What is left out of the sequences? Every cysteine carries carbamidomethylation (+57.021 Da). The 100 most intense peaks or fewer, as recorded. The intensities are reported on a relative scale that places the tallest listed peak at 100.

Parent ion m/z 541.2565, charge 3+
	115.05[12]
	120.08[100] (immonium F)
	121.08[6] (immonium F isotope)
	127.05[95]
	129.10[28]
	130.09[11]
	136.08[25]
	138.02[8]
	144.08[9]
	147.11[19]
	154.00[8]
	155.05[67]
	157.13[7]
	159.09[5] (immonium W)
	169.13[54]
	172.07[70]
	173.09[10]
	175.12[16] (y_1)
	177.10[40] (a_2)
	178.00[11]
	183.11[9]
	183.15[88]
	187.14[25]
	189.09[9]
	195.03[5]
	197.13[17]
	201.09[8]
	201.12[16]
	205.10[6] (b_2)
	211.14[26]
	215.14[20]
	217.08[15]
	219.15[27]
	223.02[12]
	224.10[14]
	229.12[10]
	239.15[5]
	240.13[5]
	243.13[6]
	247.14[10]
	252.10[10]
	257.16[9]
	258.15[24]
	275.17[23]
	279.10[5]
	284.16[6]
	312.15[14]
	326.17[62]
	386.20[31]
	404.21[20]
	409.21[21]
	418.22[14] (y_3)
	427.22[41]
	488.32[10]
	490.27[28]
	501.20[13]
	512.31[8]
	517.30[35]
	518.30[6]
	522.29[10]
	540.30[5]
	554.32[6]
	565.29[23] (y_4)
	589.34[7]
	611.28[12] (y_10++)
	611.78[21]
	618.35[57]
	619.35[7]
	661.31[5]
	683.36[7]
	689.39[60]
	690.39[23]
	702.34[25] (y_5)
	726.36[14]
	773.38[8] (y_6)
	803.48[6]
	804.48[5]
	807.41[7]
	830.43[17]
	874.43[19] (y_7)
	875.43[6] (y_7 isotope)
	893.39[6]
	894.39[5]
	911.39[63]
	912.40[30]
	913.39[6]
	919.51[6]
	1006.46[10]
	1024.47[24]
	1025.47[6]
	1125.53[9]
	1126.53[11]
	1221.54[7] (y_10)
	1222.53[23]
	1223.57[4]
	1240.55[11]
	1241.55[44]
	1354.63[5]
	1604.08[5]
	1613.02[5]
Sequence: GFPVSEMTAHFWGR
Estimated probability: 0.99
Modifications: none; Molecular formula: C75H104N20O19S; Explained intensity: 15%; Backbone bonds with an ion: 8 of 13; Residues whose order the peaks leave open: G1-F2, P3-V4, S5-M7, W12-G13

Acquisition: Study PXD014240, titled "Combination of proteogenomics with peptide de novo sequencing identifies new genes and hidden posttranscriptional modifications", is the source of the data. The sample is from Sordaria macrospora. Sample conditions: strain: R19027 (wild type); genotype: wild type; genome: PRJNA391581; material: mycelium; time: 7 days; medium: BMM liquid medium; method: trypsin digestion, pH 8. The proteins had been digested by trypsin.